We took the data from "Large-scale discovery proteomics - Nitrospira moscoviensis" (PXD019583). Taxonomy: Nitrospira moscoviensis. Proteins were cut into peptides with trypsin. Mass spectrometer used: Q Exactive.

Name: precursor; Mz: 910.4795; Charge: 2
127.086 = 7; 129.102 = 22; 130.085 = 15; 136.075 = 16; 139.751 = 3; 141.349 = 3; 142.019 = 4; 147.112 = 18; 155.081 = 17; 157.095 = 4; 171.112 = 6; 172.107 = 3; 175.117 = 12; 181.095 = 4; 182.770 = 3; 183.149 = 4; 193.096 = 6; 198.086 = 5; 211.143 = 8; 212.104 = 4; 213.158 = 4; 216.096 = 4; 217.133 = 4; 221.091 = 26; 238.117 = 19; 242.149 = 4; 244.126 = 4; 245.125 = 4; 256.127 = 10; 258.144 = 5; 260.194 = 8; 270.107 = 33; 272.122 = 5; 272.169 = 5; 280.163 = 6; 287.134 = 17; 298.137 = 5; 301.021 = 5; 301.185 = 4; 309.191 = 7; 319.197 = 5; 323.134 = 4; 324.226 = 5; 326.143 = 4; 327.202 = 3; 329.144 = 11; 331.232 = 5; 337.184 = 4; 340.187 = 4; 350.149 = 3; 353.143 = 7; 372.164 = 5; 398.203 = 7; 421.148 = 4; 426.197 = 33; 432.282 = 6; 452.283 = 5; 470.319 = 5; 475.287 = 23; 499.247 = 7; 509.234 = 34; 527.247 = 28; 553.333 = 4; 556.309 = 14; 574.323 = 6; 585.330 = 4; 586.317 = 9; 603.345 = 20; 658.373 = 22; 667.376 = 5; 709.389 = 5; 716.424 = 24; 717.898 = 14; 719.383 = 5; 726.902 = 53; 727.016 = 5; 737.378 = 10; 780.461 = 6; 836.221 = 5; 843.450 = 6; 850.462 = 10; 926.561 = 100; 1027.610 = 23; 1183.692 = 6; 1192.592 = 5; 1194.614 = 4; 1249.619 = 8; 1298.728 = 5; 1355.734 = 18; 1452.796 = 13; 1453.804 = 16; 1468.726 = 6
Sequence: YGFPGDK[Formyl]TPIIQGSALK, 90%
Monoisotopic mass: 1818.9516 Da
Error: -3.9 ppm
Bonds covered: 13 of 16
Protein match: Elongation factor Tu (tufB, A0A0K2G9S8)
Species: Nitrospira moscoviensis
Residues the ladder does not order: Y1-G2, P9-I10, G13-S14
Annotated peaks: {"127.086": "PG-CO internal", "129.102": "y1-H2O", "130.085": "y1-NH3", "136.075": "Y immonium", "147.112": "y1", "155.081": "PG internal", "183.149": "PI-CO internal", "193.096": "a2", "198.086": "GSA-H2O internal", "211.143": "PI internal", "216.096": "GSA internal", "217.133": "FP-CO internal", "221.091": "b2", "242.149": "IQ internal", "244.126": "DK[Formyl]-CO internal", "245.125": "FP internal", "258.144": "K[Formyl]T internal", "260.194": "y2", "270.107": "PGD internal", "272.122": "DK[Formyl] internal", "324.226": "PII internal", "329.144": "GDK[Formyl] internal", "331.232": "y3", "350.149": "b3-H2O", "426.197": "PGDK[Formyl] internal", "452.283": "PIIQ internal", "475.287": "y5", "585.330": "y6-H2O", "586.317": "y6-NH3", "603.345": "y6", "716.424": "y7", "717.898": "y14-H2O²⁺", "726.902": "y14²⁺", "926.561": "y9", "1027.610": "y10", "1183.692": "y11", "1298.728": "y12", "1355.734": "y13", "1452.796": "y14", "1453.804": "y14 iso1"}